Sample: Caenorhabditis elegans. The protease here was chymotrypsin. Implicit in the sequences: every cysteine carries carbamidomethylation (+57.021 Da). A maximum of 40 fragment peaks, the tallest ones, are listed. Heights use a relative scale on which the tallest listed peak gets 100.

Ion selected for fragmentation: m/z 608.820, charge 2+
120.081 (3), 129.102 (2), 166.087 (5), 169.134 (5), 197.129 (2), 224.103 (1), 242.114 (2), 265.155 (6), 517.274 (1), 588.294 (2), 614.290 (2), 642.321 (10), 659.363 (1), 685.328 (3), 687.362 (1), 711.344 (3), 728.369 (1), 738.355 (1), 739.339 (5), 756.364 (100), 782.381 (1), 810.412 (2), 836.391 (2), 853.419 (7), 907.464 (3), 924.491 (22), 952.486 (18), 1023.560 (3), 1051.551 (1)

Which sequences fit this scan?
AAIRDDNPVVF [confident]

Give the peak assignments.
- y_1+, 166.087
- y_2+, 265.155
- b_6+, 642.321
- b_7+, 756.364
- b_8+, 853.419
- b_9+, 952.486
- b_10+, 1051.551
- b_7-H2O+, 738.355
- b_7-NH3+, 739.339
- b_8-NH3+, 836.391
- b_10-H2O++, 517.274
- a_7+, 728.369
- a_9+, 924.491
- a_10+, 1023.560
- internal PV-CO, 169.134
- internal PV, 197.129
- F immonium, 120.081

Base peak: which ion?
The ion b_7+ accounts for m/z 756.364: the first 7 residues (AAIRDDN), charge 1+.

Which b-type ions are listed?
b6, b7, b8, b9 and b10.

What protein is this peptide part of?
Pyruvate dehydrogenase E1 component subunit beta, mitochondrial (pdhb-1, O44451), residues 181 to 191.